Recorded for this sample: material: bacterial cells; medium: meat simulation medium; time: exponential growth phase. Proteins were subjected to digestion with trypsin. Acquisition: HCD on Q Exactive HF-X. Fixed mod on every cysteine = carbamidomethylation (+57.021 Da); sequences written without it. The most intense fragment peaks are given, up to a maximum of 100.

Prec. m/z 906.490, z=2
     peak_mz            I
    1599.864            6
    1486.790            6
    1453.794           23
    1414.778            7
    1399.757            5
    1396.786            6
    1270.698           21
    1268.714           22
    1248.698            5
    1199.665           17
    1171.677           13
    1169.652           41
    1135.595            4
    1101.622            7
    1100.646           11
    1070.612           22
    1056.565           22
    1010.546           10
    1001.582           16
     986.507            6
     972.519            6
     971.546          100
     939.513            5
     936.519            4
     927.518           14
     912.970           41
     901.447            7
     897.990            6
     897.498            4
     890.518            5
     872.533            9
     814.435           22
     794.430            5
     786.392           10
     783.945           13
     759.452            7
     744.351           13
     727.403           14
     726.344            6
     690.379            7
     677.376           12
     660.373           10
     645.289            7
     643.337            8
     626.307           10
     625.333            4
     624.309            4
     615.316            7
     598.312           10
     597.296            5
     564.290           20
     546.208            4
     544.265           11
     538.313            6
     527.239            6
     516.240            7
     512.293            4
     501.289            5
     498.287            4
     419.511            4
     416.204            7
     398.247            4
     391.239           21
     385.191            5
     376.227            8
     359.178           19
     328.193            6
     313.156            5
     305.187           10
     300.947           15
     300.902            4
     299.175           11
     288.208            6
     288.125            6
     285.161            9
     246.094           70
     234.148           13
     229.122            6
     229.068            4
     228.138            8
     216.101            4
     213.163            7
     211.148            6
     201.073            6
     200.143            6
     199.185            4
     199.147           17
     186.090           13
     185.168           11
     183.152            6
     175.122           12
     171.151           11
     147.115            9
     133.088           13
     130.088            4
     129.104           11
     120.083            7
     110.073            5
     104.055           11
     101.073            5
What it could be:
- MNIGQVLELHLGMAASK	confident, 99%
Monoisotopic mass: 1810.9434 Da; Bond coverage: 14 of 16; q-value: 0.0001; Source protein: DNA-directed RNA polymerase subunit beta (rpoB, A0A1D2JV75); Residues: 964-980; Organism: Brochothrix thermosphacta; Order not fixed by the main ion series: M1-N2, G12-M13
Annotation: 101.073 imm. Q, 104.055 imm. M, 110.073 imm. H, 129.104 y1-H2O+, 130.088 y1-NH3+, 147.115 y1+, 229.068 b2-NH3+, 234.148 y2+, 246.094 b2+, 285.161 internal NIG, 299.175 internal IGQ, 305.187 y3+, 359.178 b3+, 376.227 y4+, 416.204 b4+, 527.239 b5-NH3+, 544.265 b5+, 564.290 y6+, 625.333 b6-H2O+, 626.307 b6-NH3+, 643.337 b6+, 677.376 y7+, 690.379 y13-NH3++, 727.403 y14++, 783.945 y15++, 814.435 y8+, 897.498 parent-H2O++, 897.990 parent-NH3++, 927.518 y9+, 1056.565 y10+, 1135.595 b10+, 1169.652 y11+, 1248.698 b11+, 1268.714 y12+, 1396.786 y13+, 1453.794 y14+
Further peaks fit a co-eluting peptide: VIGQNEAVELVSDAVIR, 2+, precursor 906.51. Ions: 175.122 y1+, 213.163 b2+, 288.208 y2+, 398.247 b4+, 512.293 b5+, 660.373 y6+, 872.533 y8+, 1001.582 y9+, 1100.646 y10+, 1171.677 y11+, 1414.778 y13+, 1599.864 y15+